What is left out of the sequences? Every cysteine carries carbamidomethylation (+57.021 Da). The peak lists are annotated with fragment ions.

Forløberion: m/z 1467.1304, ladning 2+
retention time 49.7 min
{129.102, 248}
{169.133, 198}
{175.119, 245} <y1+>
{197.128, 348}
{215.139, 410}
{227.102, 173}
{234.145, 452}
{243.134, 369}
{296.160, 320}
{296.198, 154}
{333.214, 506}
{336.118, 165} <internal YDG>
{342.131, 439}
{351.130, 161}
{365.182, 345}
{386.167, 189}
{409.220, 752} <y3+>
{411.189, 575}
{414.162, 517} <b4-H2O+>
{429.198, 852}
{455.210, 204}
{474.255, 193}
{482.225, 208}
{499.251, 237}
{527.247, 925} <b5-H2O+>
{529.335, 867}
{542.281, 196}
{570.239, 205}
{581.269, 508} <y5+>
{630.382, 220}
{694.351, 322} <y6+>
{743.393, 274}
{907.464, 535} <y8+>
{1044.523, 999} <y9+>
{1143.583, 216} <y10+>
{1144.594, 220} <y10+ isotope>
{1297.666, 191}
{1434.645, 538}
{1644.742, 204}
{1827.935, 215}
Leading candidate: ETSNIYDGSQFCADMAVHNVIGDSFR (90%)
Modifications: only the fixed ones
Elemental formula: C124H185N35O44S2
Calculated monoisotopic mass: 2932.2756 Da
Mass error: -10.0 ppm
Bonds covered: 7 of 25
From protein: Urocanate hydratase (hutU, A0A2A6EE48)
Residues: 548-573
Organism: Prevotella intermedia

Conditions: The sample is from Prevotella intermedia ATCC 25611 = DSM 20706. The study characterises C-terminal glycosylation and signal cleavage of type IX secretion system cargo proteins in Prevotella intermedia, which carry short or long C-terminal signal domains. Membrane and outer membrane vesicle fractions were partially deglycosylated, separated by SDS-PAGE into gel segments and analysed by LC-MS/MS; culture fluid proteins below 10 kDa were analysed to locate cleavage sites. Sample conditions: strain: ATCC 25611; medium: brain-heart infusion and tryptic soy broth with hemin, vitamin K and cysteine; time: 24 h growth. The peptides come from proteins digested with trypsin. Recorded on Orbitrap Fusion Lumos.